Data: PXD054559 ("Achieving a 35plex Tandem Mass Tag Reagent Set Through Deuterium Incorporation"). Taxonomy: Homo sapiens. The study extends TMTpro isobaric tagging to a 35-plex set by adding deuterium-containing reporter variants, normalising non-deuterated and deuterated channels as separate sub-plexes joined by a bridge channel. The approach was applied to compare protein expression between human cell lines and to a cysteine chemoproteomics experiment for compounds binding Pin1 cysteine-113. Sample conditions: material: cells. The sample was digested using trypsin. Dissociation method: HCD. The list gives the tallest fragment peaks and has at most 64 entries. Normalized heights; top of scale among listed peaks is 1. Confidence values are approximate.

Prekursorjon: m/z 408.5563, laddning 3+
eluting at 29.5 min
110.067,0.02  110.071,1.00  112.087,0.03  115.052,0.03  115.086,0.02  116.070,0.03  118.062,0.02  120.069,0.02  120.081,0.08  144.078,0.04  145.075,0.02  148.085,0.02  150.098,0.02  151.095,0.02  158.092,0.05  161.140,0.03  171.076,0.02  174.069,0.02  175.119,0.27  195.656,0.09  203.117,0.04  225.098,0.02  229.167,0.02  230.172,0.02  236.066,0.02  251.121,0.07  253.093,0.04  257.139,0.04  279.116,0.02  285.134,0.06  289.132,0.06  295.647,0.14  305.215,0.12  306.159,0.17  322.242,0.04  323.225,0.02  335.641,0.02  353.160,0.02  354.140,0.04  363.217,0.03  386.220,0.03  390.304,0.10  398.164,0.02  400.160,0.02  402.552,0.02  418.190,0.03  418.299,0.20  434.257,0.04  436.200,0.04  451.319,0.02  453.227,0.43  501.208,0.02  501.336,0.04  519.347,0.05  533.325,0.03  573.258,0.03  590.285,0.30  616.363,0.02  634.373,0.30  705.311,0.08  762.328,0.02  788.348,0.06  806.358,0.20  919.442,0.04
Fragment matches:
y1	175.119
y2	306.159
y3	453.227
y4	590.285
y4 2+	295.647
y5	705.311
y5 2+	353.160
y6	806.358
b1	418.299
b2	519.347
b3	634.373
b4 2+	386.220
y1-NH3	158.092
y2-NH3	289.132
y3-NH3	436.200
y4-NH3	573.258
y6-H2O	788.348
b2-H2O	501.336
b3-H2O	616.363
a1	390.304
p-H2O 3+	402.552
internal-DH-CO	225.098
internal-FM-CO	251.121
internal-DH	253.093
internal-HF-CO	257.139
internal-FM	279.116
internal-HF	285.134
internal-TDH	354.140
internal-DHF	400.160
internal-TDHF	501.208
imm H	110.071
imm R-NH3	112.087
imm F	120.081
whole tag	305.215
Peptide candidates: {"[TMTpro]-ITDHFMR": "secure, 99%"}
Modified residues: a TMTpro tag on the N-terminus; Chemical formula: C48[13C]7H87N13[15N]2O14S; Monoisotopic mass: 1222.6453 Da; Error: +1.4 ppm; Explained intensity: 84%; Cleavages seen: 6 of 6; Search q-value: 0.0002; Species: Homo sapiens; Residues the ladder does not order: none